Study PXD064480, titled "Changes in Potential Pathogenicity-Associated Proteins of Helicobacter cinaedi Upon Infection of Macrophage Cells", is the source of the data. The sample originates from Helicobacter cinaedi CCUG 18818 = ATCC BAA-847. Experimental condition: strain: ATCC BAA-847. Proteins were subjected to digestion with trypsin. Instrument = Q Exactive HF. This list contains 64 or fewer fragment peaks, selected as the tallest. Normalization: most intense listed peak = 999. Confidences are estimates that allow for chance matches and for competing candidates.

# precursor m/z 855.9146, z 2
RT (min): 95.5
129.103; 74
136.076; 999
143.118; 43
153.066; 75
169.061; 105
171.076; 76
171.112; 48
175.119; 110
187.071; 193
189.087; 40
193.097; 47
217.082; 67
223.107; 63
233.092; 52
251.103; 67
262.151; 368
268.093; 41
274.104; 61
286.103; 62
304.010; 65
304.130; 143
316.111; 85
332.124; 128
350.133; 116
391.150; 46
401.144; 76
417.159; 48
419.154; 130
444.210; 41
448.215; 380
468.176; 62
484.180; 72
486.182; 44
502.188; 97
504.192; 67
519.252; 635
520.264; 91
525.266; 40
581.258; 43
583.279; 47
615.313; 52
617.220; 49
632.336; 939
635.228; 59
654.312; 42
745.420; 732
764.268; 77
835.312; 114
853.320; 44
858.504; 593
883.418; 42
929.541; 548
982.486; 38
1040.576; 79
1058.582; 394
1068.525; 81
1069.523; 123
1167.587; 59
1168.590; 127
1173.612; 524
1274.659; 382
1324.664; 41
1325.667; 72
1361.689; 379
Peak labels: y1 at 175.119, y2 at 262.151, y4 at 448.215, y5 at 519.252, y6 at 632.336, y7 at 745.420, y8 at 858.504, y9 at 929.541, y10 at 1058.582, y11 at 1173.612, y12 at 1274.659, y13 at 1361.689, b2 at 187.071, b3 at 350.133, b8 at 853.320, y6-NH3 at 615.313, y10-H2O at 1040.576, b2-H2O at 169.061, b3-H2O at 332.124, b4-H2O at 419.154, b6-H2O at 635.228, b7-H2O at 764.268, b8-H2O at 835.312, int(ST-H2O) at 171.076, int(ST) at 189.087, int(TD) at 217.082, int(YS-CO) at 223.107, int(YS-H2O) at 233.092, int(YS) at 251.103, int(GES) at 274.104, int(DEA) at 316.111, int(TDEA) at 417.159, Imm-Y at 136.076
Candidate sequences:
1) EGYSTDEALILAGESR, very strong
Modifications: none; Chemical formula: C72H115N19O29; Calculated monoisotopic mass: 1709.8108 Da; Explained intensity: 81%; From protein: Acriflavine resistance protein (HCBAA847_0630, A0AAI8QGE3); Location: 930-945; Taxon: Helicobacter cinaedi; Observed mass: 1709.815 Da; Order taken from the database: E1-G2, G13-E14
Probable co-eluting peptide: VASEGVVSVEVASDFSK, charge 2, m/z 855.43; its peaks: b2 at 171.112, b5 at 444.210, y6 at 654.312, y10 at 1068.525, y11 at 1167.587